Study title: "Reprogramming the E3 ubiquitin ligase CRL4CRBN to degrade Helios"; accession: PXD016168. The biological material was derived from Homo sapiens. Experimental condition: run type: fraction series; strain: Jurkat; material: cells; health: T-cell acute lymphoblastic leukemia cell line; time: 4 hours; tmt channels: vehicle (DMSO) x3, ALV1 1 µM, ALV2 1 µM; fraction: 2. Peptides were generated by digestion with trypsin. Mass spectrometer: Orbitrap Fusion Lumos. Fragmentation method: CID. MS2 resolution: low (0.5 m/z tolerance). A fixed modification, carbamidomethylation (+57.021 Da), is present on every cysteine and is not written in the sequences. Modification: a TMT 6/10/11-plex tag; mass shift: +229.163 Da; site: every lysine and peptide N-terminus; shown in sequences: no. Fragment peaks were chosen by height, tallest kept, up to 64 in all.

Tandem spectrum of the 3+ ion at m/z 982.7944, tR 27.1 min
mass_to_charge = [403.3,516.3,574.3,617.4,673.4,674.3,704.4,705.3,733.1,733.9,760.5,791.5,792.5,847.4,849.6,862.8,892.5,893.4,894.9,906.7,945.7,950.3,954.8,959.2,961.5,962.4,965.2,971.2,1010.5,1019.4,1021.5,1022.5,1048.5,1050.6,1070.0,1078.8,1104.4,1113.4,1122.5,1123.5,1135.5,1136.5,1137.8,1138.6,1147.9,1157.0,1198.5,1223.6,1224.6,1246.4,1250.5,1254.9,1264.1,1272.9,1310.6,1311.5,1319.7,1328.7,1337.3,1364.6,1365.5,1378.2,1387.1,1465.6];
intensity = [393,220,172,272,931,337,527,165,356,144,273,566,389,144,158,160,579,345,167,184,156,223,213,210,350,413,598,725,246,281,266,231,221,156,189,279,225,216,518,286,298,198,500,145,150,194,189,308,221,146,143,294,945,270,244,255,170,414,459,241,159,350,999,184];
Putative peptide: NETVSSNSSN(deam)NTGNSTTETSSTLEVR
Assignment confidence: 50%
Next best: NETVSSNSSNN(deam)TGNSTTETSSTLEVR, 25%; NETVSSN(deam)SSNNTGNSTTETSSTLEVR, 10%; NETVSSNSSNNTGN(deam)STTETSSTLEVR, 5%
From protein: Spermatid perinuclear RNA-binding protein (STRBP, Q96SI9)
Residues: 476-501
Taxon: Homo sapiens
Peak assignments, assuming the first: 403.3 [y(3)], 516.3 [y(4)], 617.4 [y(5)], 704.4 [y(6)], 791.5 [y(7)], 892.5 [y(8)], 1021.5 [y(9)], 1122.5 [y(10)], 1223.6 [y(11)], 1310.6 [y(12)], 906.7 [y(17)++], 950.3 [y(18)++], 1050.6 [y(20)++], 1137.8 [y(22)++], 574.3 [b(3)], 673.4 [b(4)], 760.5 [b(5)], 847.4 [b(6)], 961.5 [b(7)], 1048.5 [b(8)], 1135.5 [b(9)], 1250.5 [b(10)], 1364.6 [b(11)], 1465.6 [b(12)], 1078.8 [b(19)++], 1337.3 [b(24)++], 1387.1 [b(25)++], 674.3 [b(4) isotope], 705.3 [y(6) isotope], 893.4 [y(8) isotope], 1123.5 [y(10) isotope], 1136.5 [b(9) isotope], 1224.6 [y(11) isotope], 1365.5 [b(11) isotope]